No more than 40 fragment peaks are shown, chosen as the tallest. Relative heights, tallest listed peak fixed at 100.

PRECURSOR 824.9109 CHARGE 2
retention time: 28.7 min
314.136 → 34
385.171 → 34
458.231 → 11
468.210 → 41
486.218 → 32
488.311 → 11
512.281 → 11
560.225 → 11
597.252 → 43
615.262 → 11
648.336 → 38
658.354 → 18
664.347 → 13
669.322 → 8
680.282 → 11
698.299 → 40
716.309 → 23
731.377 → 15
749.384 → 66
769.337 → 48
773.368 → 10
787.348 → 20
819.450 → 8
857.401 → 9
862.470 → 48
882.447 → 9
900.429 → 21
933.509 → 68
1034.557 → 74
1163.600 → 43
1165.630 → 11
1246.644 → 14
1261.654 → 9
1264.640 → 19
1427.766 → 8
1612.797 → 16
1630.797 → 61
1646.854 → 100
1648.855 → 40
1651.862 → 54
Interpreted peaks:
b3	314.136
b4	385.171
b5-18	468.210
b5	486.218
y4	488.311
b6-18	597.252
b6	615.262
y5	648.336
b7-18	698.299
b7	716.309
y6-18	731.377
y6	749.384
b8-18	769.337
b8	787.348
y7	862.470
b9	900.429
y8	933.509
y9	1034.557
y10	1163.600
y11-18	1246.644
y11	1264.640
Call: (+27.99)-VGEATETALTC(+57.02)LVEK
Assignment confidence: 0.80
Precursor neutral mass: 1647.807 Da

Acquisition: The sample comes from Mus musculus. The peptides result from digestion with trypsin. Tandem mass spectra were obtained on timsTOF Pro.